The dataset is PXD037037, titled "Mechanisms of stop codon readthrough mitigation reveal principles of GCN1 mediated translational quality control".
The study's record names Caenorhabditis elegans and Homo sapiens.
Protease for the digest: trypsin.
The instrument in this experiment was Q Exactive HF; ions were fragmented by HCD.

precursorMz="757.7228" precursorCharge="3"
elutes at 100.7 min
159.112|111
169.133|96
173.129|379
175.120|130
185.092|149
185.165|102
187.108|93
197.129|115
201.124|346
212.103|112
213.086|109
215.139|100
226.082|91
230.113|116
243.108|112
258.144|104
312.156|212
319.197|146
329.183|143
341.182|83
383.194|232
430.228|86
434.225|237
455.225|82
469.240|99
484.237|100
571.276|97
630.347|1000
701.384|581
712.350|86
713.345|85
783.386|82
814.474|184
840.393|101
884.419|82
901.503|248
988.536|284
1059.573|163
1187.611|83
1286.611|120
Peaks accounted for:
319.197,y3 +ATK
434.225,y4 +D
630.347,y6 +PV
701.384,y7 +A
814.474,y8 +L
901.503,y9 +S
988.536,y10 +S
1059.573,y11 +A
1187.611,y13 +GA
201.124,b2 +SL
329.183,b3 +Q
430.228,b4 +T
258.144,y5-H2O²⁺
312.156,b3-NH3
469.240,b5-H2O
173.129,a2
169.133,internal-PV-CO
197.129,internal-PV
212.103,internal-GPG
230.113,internal-QT
383.194,internal-APVD
Match: SLQTGPGAATEAGAASSLAPVDATK (confidence 99%)
PTMs: none | Calculated mass: 2270.1390 Da | Error: +3.3 ppm | Share of listed intensity explained: 72% | Taxon: Caenorhabditis elegans | Residues the ladder does not order: S1-L2, G5-A12, G13-A14, P20-V21, A23-K25